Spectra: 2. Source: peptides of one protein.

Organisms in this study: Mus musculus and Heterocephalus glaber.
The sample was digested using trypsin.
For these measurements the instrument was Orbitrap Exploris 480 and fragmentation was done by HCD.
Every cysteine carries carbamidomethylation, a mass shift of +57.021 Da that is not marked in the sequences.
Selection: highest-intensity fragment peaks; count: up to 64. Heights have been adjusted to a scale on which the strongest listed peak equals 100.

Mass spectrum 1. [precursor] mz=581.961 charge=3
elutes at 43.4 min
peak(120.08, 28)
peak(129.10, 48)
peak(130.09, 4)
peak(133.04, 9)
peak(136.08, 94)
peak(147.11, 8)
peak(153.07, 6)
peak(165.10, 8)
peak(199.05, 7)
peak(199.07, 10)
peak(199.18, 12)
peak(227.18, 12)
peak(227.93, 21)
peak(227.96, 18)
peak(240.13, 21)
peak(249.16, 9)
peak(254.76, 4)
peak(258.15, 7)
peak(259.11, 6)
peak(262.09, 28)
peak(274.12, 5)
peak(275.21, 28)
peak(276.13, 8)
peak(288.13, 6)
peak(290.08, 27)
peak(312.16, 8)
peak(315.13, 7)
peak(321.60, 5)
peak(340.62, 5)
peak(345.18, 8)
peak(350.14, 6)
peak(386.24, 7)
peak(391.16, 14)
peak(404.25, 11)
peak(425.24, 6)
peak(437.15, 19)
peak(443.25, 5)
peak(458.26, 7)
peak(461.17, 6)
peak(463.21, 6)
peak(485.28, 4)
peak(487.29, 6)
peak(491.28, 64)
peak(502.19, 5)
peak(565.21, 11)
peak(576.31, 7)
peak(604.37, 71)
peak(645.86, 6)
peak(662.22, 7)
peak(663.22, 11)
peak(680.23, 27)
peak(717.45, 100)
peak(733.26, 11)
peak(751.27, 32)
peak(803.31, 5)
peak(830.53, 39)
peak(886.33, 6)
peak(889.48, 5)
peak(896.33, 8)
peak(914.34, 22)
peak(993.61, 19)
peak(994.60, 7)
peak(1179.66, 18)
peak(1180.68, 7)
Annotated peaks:
717.45  y(6)
136.08  immonium Y
604.37  y(5)
491.28  y(4)
129.10  y(1)-18
830.53  y(7)
751.27  b(6)
275.21  y(2)
120.08  immonium F
262.09  a(2)
680.23  b(5)
290.08  b(2)
914.34  b(7)
240.13  EK-18 internal
437.15  b(3)
993.61  y(8)
1179.66  y(10)
391.16  FQD internal
199.18  IL-28 internal
227.18  IL internal
663.22  b(5)-17
404.25  y(3)
565.21  b(4)
733.26  b(6)-18
133.04  a(1)
345.18  SEK internal
276.13  FQ internal
896.33  b(7)-18
147.11  y(1)
315.13  QDA internal
386.24  y(3)-18
458.26  LSEK internal
258.15  EK internal
662.22  b(5)-18
350.14  DAY internal
645.86  y(11)-17^2
443.25  LLSE internal
130.09  y(1)-17
Best match: CEFQDAYILLSEKK
Certainty: very high

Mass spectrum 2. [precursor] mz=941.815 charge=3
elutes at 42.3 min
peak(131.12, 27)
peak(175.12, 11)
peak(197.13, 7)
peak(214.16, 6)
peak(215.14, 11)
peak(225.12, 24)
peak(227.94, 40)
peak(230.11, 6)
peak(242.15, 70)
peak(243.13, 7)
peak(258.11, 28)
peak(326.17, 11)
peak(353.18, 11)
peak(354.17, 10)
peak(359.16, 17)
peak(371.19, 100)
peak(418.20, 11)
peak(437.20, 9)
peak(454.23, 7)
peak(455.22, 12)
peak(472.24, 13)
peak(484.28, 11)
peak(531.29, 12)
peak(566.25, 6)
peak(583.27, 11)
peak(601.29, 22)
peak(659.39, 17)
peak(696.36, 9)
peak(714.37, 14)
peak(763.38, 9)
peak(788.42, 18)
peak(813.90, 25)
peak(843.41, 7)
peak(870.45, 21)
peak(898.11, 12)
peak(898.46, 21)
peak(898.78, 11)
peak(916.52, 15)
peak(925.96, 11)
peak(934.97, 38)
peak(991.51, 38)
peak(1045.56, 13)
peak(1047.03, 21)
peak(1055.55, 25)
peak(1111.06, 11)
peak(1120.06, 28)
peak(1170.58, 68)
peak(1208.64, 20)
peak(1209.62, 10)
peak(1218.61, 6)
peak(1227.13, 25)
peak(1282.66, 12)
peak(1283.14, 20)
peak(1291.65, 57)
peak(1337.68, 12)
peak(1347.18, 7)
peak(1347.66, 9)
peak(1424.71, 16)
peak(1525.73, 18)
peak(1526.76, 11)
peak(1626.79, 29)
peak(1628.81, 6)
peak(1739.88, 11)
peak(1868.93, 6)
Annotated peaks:
371.19  b(3)
242.15  b(2)
1170.58  y(19)^2
1291.65  y(21)^2
991.51  y(16)^2
934.97  y(15)^2
1626.79  y(13)
1120.06  y(18)^2
258.11  QE internal
1055.55  y(17)^2
813.90  y(13)^2
1227.13  y(20)^2
225.12  b(2)-17
870.45  y(14)^2
1047.03  y(17)-17^2
1283.14  y(21)-17^2
1208.64  y(9)
788.42  y(6)
1525.73  y(12)
659.39  y(5)
359.16  TEQ internal
1424.71  y(11)
916.52  y(7)
714.37  b(6)
472.24  QEIT internal
1045.56  y(8)
1282.66  y(21)-18^2
531.29  y(4)
1337.68  y(10)
484.28  b(4)
1739.88  y(14)
175.12  y(1)
1111.06  y(18)-18^2
353.18  b(3)-18
215.14  IT internal
925.96  y(15)-18^2
418.20  y(3)
354.17  b(3)-17
696.36  b(6)-18
763.38  y(12)^2
243.13  EI internal
1347.18  y(22)-17^2
197.13  IT-18 internal
1868.93  y(15)
214.16  a(2)
230.11  QE-28 internal
1218.61  y(20)-17^2
Best match: IQEITEQLEITTSEYEKEKLNER
Certainty: very high

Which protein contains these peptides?
60 kDa heat shock protein, mitochondrial (Hspd1, A0AAX6SAG1, Heterocephalus glaber).

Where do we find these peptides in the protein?
CEFQDAYILLSEKK (237-250), IQEITEQLEITTSEYEKEKLNER (371-393).

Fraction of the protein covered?
37 of 573 residues covered (6%).